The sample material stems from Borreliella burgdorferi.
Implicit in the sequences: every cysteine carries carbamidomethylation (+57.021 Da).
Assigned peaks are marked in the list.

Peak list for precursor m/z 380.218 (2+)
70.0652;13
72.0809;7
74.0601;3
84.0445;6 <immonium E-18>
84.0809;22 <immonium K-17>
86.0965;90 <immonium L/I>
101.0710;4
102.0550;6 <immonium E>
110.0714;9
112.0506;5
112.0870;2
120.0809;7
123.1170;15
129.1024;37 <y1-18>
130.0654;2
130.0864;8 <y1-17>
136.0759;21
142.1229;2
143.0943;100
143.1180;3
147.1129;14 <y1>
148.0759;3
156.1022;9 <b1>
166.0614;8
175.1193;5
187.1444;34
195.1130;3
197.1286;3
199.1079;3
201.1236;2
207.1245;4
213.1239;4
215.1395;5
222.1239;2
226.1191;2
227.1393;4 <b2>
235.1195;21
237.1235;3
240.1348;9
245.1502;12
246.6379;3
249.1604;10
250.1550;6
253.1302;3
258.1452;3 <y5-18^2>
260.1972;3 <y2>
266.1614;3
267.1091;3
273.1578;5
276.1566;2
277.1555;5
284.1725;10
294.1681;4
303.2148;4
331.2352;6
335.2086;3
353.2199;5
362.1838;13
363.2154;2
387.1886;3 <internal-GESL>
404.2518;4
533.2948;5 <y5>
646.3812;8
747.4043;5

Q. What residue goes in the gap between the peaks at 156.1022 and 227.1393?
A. The gap amounts to 71.0371; the matching residue is alanine (A) at residue mass 71.0371.

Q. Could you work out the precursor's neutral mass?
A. Multiplying (m/z − 1.00728) by 2 gives a neutral mass of 758.421 Da.

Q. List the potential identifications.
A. [+42.0106]-LAGESLK (prob. 0.99)